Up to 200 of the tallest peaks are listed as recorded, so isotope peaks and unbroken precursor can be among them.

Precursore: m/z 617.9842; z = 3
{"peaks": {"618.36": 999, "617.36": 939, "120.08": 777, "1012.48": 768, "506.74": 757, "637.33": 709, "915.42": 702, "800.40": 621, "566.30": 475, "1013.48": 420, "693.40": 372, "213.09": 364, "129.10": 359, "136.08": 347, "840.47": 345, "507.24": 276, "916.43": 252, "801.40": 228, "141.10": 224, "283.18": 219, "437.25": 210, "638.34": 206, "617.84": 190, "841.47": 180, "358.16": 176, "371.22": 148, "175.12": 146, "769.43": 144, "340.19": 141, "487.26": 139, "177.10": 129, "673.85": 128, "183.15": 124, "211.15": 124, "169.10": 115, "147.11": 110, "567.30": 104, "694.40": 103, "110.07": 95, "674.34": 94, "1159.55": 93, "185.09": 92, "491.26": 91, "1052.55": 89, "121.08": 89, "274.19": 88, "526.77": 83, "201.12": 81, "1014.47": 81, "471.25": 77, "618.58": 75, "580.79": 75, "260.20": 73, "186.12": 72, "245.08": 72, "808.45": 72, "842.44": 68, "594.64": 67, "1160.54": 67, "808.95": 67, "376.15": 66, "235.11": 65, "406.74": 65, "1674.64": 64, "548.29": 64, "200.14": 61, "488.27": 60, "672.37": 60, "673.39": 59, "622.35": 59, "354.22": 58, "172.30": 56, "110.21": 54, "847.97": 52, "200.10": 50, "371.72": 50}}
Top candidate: APGKPLEFPDYAEYVR 99%
Modified residues: none
Precursor error: +5.6 ppm
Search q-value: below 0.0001
Source protein: Exonuclease V subunit alpha (C3Y92_18995, A0A4V0YRB4)
Location: 26-41
Stretches of unproven order: A1-P2, G3-K4, P5-E7
Ion assignments: 175.12 [y1], 274.19 [y2], 437.25 [y3], 566.30 [y4], 637.33 [y5], 800.40 [y6], 915.42 [y7], 1012.48 [y8], 506.74 [y8++], 1159.55 [y9], 842.44 [y14++], 169.10 [b2], 354.22 [b4], 693.40 [b7], 840.47 [b8], 1052.55 [b10], 526.77 [b10++], 548.29 [y4-H2O], 141.10 [a2], 183.15 [int. PL-CO], 185.09 [int. PD-CO], 186.12 [int. GK], 211.15 [int. PL], 213.09 [int. PD], 283.18 [int. PGK], 340.19 [int. PLE], 376.15 [int. PDY], 487.26 [int. PLEF], 120.08 [imm. F], 136.08 [imm. Y], 121.08 [imm. F isotope], 507.24 [y8++ isotope], 567.30 [y4 isotope], 638.34 [y5 isotope], 694.40 [b7 isotope], 801.40 [y6 isotope], 916.43 [y7 isotope], 1013.48 [y8 isotope], 1014.47 [y8 2nd isotope]

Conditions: Proteins were cut into peptides with trypsin. Acquisition details: instrument Orbitrap Exploris 480, fragmentation HCD.